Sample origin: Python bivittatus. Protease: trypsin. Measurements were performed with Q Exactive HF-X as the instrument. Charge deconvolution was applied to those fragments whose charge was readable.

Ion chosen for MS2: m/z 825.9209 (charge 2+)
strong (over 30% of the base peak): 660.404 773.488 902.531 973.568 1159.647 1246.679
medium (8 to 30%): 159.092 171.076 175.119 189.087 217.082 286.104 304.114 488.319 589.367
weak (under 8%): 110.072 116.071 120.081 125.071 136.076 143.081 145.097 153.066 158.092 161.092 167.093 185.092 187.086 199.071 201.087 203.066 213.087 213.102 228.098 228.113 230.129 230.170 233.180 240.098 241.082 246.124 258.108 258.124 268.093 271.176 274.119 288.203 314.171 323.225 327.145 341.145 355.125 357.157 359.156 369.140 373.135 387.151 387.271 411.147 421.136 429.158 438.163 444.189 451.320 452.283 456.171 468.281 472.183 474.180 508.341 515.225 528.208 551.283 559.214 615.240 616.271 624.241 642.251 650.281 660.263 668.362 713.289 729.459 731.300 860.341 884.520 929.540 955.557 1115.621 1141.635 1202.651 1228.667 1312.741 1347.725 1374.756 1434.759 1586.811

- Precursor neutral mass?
  Multiplying (m/z − 1.00728) by 2 gives a neutral mass of 1649.827 Da.

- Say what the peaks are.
  175.119 -> y1 +R; 288.203 -> y2 +I; 387.271 -> y3 +V; 488.319 -> y4 +T; 589.367 -> y5 +T; 660.404 -> y6 +A; 773.488 -> y7 +L; 902.531 -> y8 +E; 973.568 -> y9 +A; 1159.647 -> y10 +W; 1246.679 -> y11 +S; 1347.725 -> y12 +T; 1434.759 -> y13 +S; 217.082 -> b2 +TD; 304.114 -> b3 +S; 158.092 -> y1-NH3; 271.176 -> y2-NH3; 884.520 -> y8-H2O; 955.557 -> y9-H2O; 1141.635 -> y10-H2O; 1228.667 -> y11-H2O; 199.071 -> b2-H2O; 286.104 -> b3-H2O; 387.151 -> b4-H2O; 474.180 -> b5-H2O; 660.263 -> b6-H2O; 731.300 -> b7-H2O; 860.341 -> b8-H2O; 189.087 -> a2; 201.087 -> internal-AE; 203.066 -> internal-DS; 230.129 -> internal-WA-CO; 246.124 -> internal-SW-CO; 258.124 -> internal-WA; 274.119 -> internal-SW; 314.171 -> internal-AEL; 159.092 -> Imm-W

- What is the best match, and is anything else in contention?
  TDSTSWAELATTVIR
Confidence: secure